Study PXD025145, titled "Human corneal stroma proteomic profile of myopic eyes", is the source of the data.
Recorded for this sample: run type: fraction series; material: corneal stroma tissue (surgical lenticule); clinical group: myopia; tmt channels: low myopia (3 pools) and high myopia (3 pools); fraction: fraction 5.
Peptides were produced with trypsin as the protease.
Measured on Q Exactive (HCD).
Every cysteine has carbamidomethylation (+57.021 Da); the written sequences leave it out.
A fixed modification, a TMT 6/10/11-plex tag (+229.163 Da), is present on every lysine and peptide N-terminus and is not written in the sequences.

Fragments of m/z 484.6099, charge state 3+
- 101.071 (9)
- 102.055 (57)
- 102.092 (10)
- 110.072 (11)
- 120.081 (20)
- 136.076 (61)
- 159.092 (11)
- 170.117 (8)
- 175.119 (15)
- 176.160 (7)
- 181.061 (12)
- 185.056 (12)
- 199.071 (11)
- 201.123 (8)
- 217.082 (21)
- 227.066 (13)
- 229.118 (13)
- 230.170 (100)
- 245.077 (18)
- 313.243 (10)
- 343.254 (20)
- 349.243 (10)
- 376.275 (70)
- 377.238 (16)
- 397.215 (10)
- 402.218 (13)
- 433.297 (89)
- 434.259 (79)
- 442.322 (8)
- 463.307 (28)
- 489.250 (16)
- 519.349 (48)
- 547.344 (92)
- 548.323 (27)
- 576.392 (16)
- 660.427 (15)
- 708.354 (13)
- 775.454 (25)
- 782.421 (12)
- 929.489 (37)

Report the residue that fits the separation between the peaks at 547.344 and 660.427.
The match is leucine or isoleucine (L/I): gap 113.083, residue mass 113.084.

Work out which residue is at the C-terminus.
It is lysine (K).

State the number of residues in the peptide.
Length: 9 residues.

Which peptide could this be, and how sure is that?
FGLLDEDGK (confident, 99%)

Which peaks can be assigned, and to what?
230.170: tag ion, 547.344: b3+, 433.297: y2+, 434.259: b2+, 376.275: y1+, 102.055: E immonium, 519.349: a3+, 548.323: y3+, 775.454: b5+, 217.082: internal DE-CO, 120.081: F immonium, 245.077: internal DE, 377.238: b1+, 660.427: b4+, 227.066: internal DE-H2O, 229.118: internal LD, 349.243: a1+, 201.123: internal LD-CO

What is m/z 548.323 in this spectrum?
The ion at m/z 548.323 is y3+, corresponding to the last 3 residues (DGK), charge 1+.

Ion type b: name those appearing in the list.
b1, b2, b3, b4 and b5.

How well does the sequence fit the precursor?
Since the calculated m/z is 484.6097, the error works out to +0.4 ppm.